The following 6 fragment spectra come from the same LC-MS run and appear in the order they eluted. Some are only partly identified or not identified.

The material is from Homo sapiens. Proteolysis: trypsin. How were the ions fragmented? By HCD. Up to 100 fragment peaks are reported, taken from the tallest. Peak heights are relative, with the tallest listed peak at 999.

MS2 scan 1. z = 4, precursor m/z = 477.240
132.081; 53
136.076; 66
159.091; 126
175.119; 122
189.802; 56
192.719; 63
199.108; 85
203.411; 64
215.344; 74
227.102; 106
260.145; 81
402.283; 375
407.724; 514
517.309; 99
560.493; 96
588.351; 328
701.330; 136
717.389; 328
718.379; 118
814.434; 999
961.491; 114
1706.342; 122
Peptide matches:
  MN(deam)GKVWDLFPEADKVR [90%]
Bonds covered: 6 of 15
Observed mass: 1904.931 Da
Order not shown by the fragments: M1-F9, K14-V15
Annotation: imm(W) (159.091) | y(1)+ (175.119) | int(PE-CO) (199.108) | int(PE) (227.102) | y(3)+ (402.283) | y(7)++ (407.724) | y(4)+ (517.309) | y(5)+ (588.351) | y(6)+ (717.389) | y(7)+ (814.434)

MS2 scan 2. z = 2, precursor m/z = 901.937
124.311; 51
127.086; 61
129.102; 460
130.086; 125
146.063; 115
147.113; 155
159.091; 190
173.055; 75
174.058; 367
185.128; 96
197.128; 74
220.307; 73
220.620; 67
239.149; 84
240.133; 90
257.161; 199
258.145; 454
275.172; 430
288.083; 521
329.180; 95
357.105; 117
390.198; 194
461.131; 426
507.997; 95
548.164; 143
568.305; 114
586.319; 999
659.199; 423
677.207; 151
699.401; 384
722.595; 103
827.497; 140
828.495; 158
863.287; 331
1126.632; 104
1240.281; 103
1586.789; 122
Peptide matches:
  (ac)-MGDDSEWLKLPVDQK [99%]
Bonds covered: 11 of 14
Protein: Cytoskeleton-associated protein 5 (CKAP5, Q14008)
Observed mass: 1801.859 Da
Order not shown by the fragments: G2-D4, P11-V12
Annotation: y(1)-H2O+ (129.102) | y(1)-NH3+ (130.086) | a(1)+ (146.063) | y(1)+ (147.113) | imm(W) (159.091) | int(GD) (173.055) | b(1)+ (174.058) | int(PV) (197.128) | y(2)-H2O+ (257.161) | y(2)-NH3+ (258.145) | y(2)+ (275.172) | int(GDD) (288.083) | y(3)+ (390.198) | b(4)+ (461.131) | b(5)+ (548.164) | y(5)-H2O+ (568.305) | y(5)+ (586.319) | b(6)-H2O+ (659.199) | b(6)+ (677.207) | y(6)+ (699.401) | y(7)+ (827.497) | b(7)+ (863.287)

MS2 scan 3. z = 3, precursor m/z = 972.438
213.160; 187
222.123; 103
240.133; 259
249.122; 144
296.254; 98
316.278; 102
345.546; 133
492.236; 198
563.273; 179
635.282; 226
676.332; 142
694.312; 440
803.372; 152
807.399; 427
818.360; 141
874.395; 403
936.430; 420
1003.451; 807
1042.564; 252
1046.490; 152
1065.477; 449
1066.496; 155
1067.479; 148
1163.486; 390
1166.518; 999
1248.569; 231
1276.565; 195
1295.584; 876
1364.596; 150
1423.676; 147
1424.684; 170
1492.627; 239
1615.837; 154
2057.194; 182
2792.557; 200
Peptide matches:
  FEDRSPAAEC(cam)LSEKETEELMAWMR [99%]
Bonds covered: 15 of 23
Protein: Heat shock protein 75 kDa, mitochondrial (TRAP1, Q12931)
Observed mass: 2914.292 Da
Order not shown by the fragments: F1-S5, P6-A7, S12-E13, W22-R24
Annotation: int(PAA) (240.133) | a(2)+ (249.122) | y(3)+ (492.236) | y(4)+ (563.273) | b(5)+ (635.282) | y(5)+ (694.312) | b(7)+ (803.372) | y(6)+ (807.399) | b(8)+ (874.395) | y(7)+ (936.430) | b(9)+ (1003.451) | y(8)+ (1065.477) | b(10)+ (1163.486) | y(9)+ (1166.518) | a(11)+ (1248.569) | b(11)+ (1276.565) | y(10)+ (1295.584) | y(11)+ (1423.676) | y(11)+ isotope (1424.684) | b(13)+ (1492.627)

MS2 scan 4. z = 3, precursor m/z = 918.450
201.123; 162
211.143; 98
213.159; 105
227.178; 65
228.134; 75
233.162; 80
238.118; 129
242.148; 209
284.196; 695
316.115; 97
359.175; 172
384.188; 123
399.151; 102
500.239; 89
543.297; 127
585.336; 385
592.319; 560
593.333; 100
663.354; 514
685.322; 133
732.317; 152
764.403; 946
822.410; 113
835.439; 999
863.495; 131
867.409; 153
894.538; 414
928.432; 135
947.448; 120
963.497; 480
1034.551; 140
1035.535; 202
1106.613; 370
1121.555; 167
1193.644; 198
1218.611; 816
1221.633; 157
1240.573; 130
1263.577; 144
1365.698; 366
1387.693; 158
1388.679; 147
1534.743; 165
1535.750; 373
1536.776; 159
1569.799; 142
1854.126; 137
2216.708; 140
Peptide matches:
  ALVMQLFQDHGFFPSAQATAAFQAR at M+1 [55%]
  ALVMQLFQ(deam)DHGFFPSAQATAAFQAR [30%]
Either deamidation, or the instrument picked a heavier isotope.
Protein: Protein capicua homolog (CIC, Q96RK0)
Observed mass: 2752.328 Da (M+1 peak)
Annotation (top candidate): int(LV) (213.159) | int(QL) (242.148) | b(3)+ (284.196) | int(VMQ) (359.175) | int(PSAQ) (384.188) | b(5)+ (543.297) | y(5)+ (592.319) | y(6)+ (663.354) | y(7)+ (764.403) | y(8)+ (835.439) | y(9)+ (963.497) | y(10)+ (1034.551) | y(11)+ (1121.555) | y(12)+ (1218.611) | y(13)+ (1365.698) | b(12)+ (1387.693) | b(13)+ (1534.743) | b(13)+ isotope (1535.750) | y(15)+ (1569.799)

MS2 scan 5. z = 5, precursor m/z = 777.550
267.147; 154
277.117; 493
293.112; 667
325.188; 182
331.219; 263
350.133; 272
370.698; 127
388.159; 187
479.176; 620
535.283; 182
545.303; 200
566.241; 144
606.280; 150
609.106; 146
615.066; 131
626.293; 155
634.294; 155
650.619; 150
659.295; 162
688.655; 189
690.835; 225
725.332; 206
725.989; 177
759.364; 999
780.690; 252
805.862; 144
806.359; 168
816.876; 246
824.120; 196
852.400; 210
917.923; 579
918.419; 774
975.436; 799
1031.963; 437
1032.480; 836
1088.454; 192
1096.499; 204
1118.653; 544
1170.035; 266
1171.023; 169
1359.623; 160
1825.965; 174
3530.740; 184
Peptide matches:
  ADYEIASKEQ(deam)DFFFELDAMDHLQSFIADC(cam)DRR [55%]
  ADYEIASKEQDFFFELDAMDHLQSFIADC(cam)DRR at M+1 [35%]
Either deamidation, or the instrument picked a heavier isotope.
Protein: Putative RNA-binding protein Luc7-like 2 (LUC7L2, Q9Y383)
Observed mass: 3882.714 Da
Annotation (top candidate): int(FE) (277.117) | int(YE) (293.112) | y(2)+ (331.219) | b(3)+ (350.133) | y(6)-NH3++ (388.159) | b(4)+ (479.176) | y(4)+ (606.280) | y(10)++ (634.294) | y(16)+++ (650.619) | y(11)++ (690.835) | y(12)++ (759.364) | y(13)++ (816.876) | y(15)++ (917.923) | y(15)++ isotope (918.419) | y(16)++ (975.436) | y(17)++ (1031.963) | y(18)++ (1096.499) | y(19)++ (1170.035)

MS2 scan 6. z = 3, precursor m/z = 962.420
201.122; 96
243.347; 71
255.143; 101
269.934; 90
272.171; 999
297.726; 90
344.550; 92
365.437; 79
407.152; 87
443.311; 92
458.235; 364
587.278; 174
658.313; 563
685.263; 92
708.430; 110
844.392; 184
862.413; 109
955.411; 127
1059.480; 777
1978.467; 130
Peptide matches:
  MYENFVEEVDAVDN(deam)GISQWAEGEPR [85%]
Bonds covered: 7 of 24
Protein: MYG1 exonuclease (MYG1, Q9HB07)
Observed mass: 2884.238 Da
Order not shown by the fragments: M1-F5, V6-I16, S17-Q18, G22-E23, P24-R25
Annotation: int(IS) (201.122) | y(2)-NH3+ (255.143) | y(2)+ (272.171) | int(YEN) (407.152) | y(4)+ (458.235) | y(5)+ (587.278) | y(6)+ (658.313) | b(5)+ (685.263) | y(7)+ (844.392) | y(9)+ (1059.480)